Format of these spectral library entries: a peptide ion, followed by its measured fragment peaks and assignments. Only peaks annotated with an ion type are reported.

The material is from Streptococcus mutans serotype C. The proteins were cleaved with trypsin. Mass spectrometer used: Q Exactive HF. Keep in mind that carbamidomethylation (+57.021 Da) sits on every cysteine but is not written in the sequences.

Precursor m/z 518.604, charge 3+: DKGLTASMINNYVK
129.102 401 y(1)-H2O
130.086 241 y(1)-NH3
136.076 503 imm Y
147.112 314 y(1)
228.134 355 IN internal
229.093 269 NN internal
246.182 207 y(2)
392.156 418 NNY internal
409.244 154 y(3)
497.269 163 b(5)-H2O
523.287 191 y(4)
586.319 229 b(6)
620.305 197 y(5)-NH3
637.330 999 y(5)
655.344 256 b(7)-H2O
673.354 269 b(7)
750.414 686 y(6)
How sure: almost certain

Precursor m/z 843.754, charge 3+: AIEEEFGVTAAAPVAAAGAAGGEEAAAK
185.128 179 b(2)
197.128 296 PV internal
201.123 234 y(2)-NH3
268.165 511 APV internal
289.186 127 y(3)
339.203 240 AAPV internal
360.223 173 y(4)
410.240 176 PVAAA internal
675.330 247 y(7)
732.351 874 y(8)
776.344 122 b(7)
803.388 539 y(9)
874.424 273 y(10)
875.414 277 b(8)
931.447 999 y(11)
1002.485 422 y(12)
1073.520 265 y(13)
1118.533 148 b(11)
1144.557 216 y(14)
1189.572 298 b(12)
1340.678 248 y(16)
How sure: almost certain

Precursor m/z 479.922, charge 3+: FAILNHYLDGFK
110.072 75 imm H
120.081 999 imm F
129.102 94 y(1)-H2O
130.086 71 y(1)-NH3
136.076 38 imm Y
147.113 105 y(1)
157.133 90 AI-CO internal
185.128 42 AI internal
191.118 189 a(2)
199.180 54 IL-CO internal
219.113 89 b(2)
227.175 21 IL internal
252.108 31 NH internal
294.181 22 y(2)
301.127 20 HY internal
351.202 106 y(3)
365.192 24 LNH internal
415.171 20 NHY internal
440.222 42 y(7)++
466.230 36 y(4)
488.726 21 y(8)-NH3++
497.243 38 y(8)++
528.259 24 LNHY internal
529.243 28 HYLD internal
545.273 30 y(9)-NH3++
553.785 40 y(9)++
579.313 62 y(5)
610.330 20 y(10)++
742.376 101 y(6)
879.432 49 y(7)
976.451 18 y(8)-NH3
993.479 68 y(8)
1106.559 36 y(9)
How sure: almost certain

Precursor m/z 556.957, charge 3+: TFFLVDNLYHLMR
120.081 692 imm F
136.075 278 imm Y
175.119 93 y(1)
221.128 999 a(2)
233.164 365 FL-CO internal
249.123 219 b(2)
261.159 113 FL internal
719.355 275 y(5)
946.483 118 y(7)
1061.510 289 y(8)
1160.584 135 y(9)
How sure: almost certain

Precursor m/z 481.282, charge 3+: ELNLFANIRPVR
102.055 179 a(1)
120.081 724 imm F
158.092 46 y(1)-NH3
175.119 444 y(1)
197.128 556 PV internal
200.139 282 LN-CO internal
215.139 693 a(2)
225.123 215 b(2)-H2O
228.134 161 LN internal
243.134 101 b(2)
339.165 475 b(3)-H2O
371.240 239 y(3)
377.737 116 y(6)++
413.255 539 y(7)++
486.789 999 y(8)++
510.313 133 y(4)-NH3
543.333 459 y(9)++
591.840 202 y(10)-NH3++
600.354 762 y(10)++
623.399 119 y(5)-NH3
737.439 145 y(6)-NH3
808.476 143 y(7)-NH3
955.544 164 y(8)-NH3
How sure: almost certain